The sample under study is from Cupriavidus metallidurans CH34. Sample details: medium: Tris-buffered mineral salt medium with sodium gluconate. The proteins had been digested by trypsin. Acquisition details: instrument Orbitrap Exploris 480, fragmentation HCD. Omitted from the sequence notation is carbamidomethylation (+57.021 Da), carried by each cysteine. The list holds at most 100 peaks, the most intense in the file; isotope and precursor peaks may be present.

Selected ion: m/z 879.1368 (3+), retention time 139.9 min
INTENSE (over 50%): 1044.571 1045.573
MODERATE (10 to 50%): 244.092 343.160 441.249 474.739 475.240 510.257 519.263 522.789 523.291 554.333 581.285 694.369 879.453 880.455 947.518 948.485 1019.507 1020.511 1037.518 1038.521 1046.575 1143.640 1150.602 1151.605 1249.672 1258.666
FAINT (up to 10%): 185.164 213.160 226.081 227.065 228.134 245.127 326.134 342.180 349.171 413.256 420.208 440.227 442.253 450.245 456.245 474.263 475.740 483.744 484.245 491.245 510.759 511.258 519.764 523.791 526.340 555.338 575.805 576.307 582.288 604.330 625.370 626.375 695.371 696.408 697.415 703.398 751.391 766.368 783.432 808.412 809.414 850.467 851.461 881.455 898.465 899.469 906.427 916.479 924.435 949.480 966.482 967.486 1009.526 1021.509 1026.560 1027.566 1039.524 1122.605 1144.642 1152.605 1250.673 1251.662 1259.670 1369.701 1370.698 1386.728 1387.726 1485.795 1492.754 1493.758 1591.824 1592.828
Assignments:
int. LV-CO	185.16
int. LV	213.16
int. VQ	228.13
int. QD	244.09
int. PF	245.13
int. PPF	342.18
int. VQD	343.16
y3+	349.17
y4+	420.21
b10++	440.23
int. VPPF	441.25
int. VPPF 13C	442.25
b5+	450.25
int. LVQD	456.25
y9++	474.26
b11-H2O++	474.74
b11-H2O++ 13C	475.24
b11-H2O++ 13C2	475.74
b11++	483.74
b11++ 13C	484.25
y5+	491.25
b12-H2O++	510.26
b12-H2O++ 13C	510.76
b12-H2O++ 13C2	511.26
b12++	519.26
b12++ 13C	519.76
y10++	522.79
y10++ 13C	523.29
y10++ 13C2	523.79
int. PPFVI	554.33
int. PPFVI 13C	555.34
b13++	575.81
b13++ 13C	576.31
b6+	581.29
b6+ 13C	582.29
y6+	604.33
int. PPFVIA	625.37
int. PPFVIA 13C	626.38
b7+	694.37
b7+ 13C	695.37
y7+	703.40
b8+	751.39
b9+	808.41
b9+ 13C	809.41
y8+	850.47
y9+	947.52
b11+	966.48
b11+ 13C	967.49
a12+	1009.53
b12-H2O+	1019.51
b12-H2O+ 13C	1020.51
b12-H2O+ 13C2	1021.51
y10-H2O+	1026.56
y10-H2O+ 13C	1027.57
b12+	1037.52
b12+ 13C	1038.52
b12+ 13C2	1039.52
y10+	1044.57
y10+ 13C	1045.57
y10+ 13C2	1046.58
a13+	1122.61
y11+	1143.64
y11+ 13C	1144.64
b13+	1150.60
b13+ 13C	1151.61
b13+ 13C2	1152.61
b14+	1249.67
b14+ 13C	1250.67
y12+	1258.67
y12+ 13C	1259.67
y13-NH3+	1369.70
y13-NH3+ 13C	1370.70
y13+	1386.73
y13+ 13C	1387.73
y14+	1485.80
b16+	1492.75
b16+ 13C	1493.76
b17+	1591.82
b17+ 13C	1592.83
Candidates, best first:
1. IGAHAMLGGASALVQDVPPFVIAASDK - 0.99
Calculated mass: 2634.3840 Da
Mass error: +1.7 ppm
Matched intensity: 87%
Backbone bonds with an ion: 20 of 26
Protein: Acyl-[acyl-carrier-protein]--UDP-N-acetylglucosamine O-acyltransferase (lpxA, Q1LNE6)
Location: 161-187
Organism: Cupriavidus metallidurans
Neutral mass: 2634.389 Da